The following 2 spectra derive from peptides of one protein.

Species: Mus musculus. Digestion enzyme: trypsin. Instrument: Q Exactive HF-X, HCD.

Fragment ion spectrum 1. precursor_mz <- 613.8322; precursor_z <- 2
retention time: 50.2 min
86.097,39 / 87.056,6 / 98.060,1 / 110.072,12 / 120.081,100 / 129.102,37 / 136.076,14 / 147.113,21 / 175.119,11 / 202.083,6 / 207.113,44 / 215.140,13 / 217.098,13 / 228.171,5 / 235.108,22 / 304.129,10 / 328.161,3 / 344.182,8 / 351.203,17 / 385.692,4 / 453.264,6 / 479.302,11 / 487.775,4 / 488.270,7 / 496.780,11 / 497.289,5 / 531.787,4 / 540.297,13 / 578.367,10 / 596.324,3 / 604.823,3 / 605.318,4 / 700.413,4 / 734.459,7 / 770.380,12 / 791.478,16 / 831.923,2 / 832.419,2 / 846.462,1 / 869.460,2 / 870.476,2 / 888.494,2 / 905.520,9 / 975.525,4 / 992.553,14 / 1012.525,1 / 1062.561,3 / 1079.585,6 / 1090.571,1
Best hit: FSSNGGVVKGFK
Certainty: firm
Peak assignments:
86.097,39 ? / 87.056,6 imm N / 98.060,1 ? / 110.072,12 ? / 120.081,100 imm F / 129.102,37 y1-18 / 136.076,14 ? / 147.113,21 y1 / 175.119,11 ? / 202.083,6 int. SN / 207.113,44 a2 / 215.140,13 ? / 217.098,13 b2-18 / 228.171,5 int. VK / 235.108,22 b2 / 304.129,10 b3-18 / 328.161,3 int. NGGV / 344.182,8 ? / 351.203,17 y3 / 385.692,4 ? / 453.264,6 y9^2 / 479.302,11 y4 / 487.775,4 y10-18^2 / 488.270,7 y10-17^2 / 496.780,11 y10^2 / 497.289,5 ? / 531.787,4 y11-17^2 / 540.297,13 y11^2 / 578.367,10 y5 / 596.324,3 ? / 604.823,3 parent-18^2 / 605.318,4 parent-17^2 / 700.413,4 ? / 734.459,7 y7 / 770.380,12 ? / 791.478,16 y8 / 831.923,2 ? / 832.419,2 ? / 846.462,1 ? / 869.460,2 ? / 870.476,2 ? / 888.494,2 y9-17 / 905.520,9 y9 / 975.525,4 y10-17 / 992.553,14 y10 / 1012.525,1 ? / 1062.561,3 y11-17 / 1079.585,6 y11 / 1090.571,1 ?

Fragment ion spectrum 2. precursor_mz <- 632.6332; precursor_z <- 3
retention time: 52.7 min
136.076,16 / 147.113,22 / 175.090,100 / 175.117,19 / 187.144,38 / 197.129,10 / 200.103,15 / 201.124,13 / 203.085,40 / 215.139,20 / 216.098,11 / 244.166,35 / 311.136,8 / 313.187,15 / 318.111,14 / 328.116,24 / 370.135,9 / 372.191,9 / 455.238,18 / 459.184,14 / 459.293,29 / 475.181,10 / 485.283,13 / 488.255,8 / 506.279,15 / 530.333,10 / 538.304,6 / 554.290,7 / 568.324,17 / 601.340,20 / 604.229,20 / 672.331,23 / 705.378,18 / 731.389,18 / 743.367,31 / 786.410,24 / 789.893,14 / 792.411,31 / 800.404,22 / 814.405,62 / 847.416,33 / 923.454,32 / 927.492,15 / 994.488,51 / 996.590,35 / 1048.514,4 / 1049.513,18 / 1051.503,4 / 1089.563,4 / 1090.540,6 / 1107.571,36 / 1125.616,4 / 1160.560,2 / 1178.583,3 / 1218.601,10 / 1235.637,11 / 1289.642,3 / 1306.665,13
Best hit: MADGSQAQLAMSHLNGHK
Certainty: firm
Peak assignments:
136.076,16 ? / 147.113,22 y1 / 175.090,100 a2 / 175.117,19 ? / 187.144,38 ? / 197.129,10 ? / 200.103,15 int. QA / 201.124,13 ? / 203.085,40 b2 / 215.139,20 ? / 216.098,11 int. SQ / 244.166,35 ? / 311.136,8 ? / 313.187,15 int. AQL / 318.111,14 b3 / 328.116,24 ? / 370.135,9 ? / 372.191,9 ? / 455.238,18 y4 / 459.184,14 ? / 459.293,29 ? / 475.181,10 ? / 485.283,13 ? / 488.255,8 ? / 506.279,15 ? / 530.333,10 ? / 538.304,6 ? / 554.290,7 y10^2 / 568.324,17 y5 / 601.340,20 ? / 604.229,20 ? / 672.331,23 ? / 705.378,18 y6 / 731.389,18 ? / 743.367,31 ? / 786.410,24 ? / 789.893,14 y15^2 / 792.411,31 y7 / 800.404,22 ? / 814.405,62 ? / 847.416,33 y16^2 / 923.454,32 y8 / 927.492,15 ? / 994.488,51 y9 / 996.590,35 ? / 1048.514,4 ? / 1049.513,18 ? / 1051.503,4 ? / 1089.563,4 y10-18 / 1090.540,6 y10-17 / 1107.571,36 y10 / 1125.616,4 ? / 1160.560,2 ? / 1178.583,3 ? / 1218.601,10 y11-17 / 1235.637,11 y11 / 1289.642,3 y12-17 / 1306.665,13 y12

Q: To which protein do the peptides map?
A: Polypyrimidine tract-binding protein 1 (Ptbp1, P17225).

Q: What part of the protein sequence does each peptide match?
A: MADGSQAQLAMSHLNGHK (405-422), FSSNGGVVKGFK (498-509).

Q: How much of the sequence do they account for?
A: 5% (30 of 555 residues).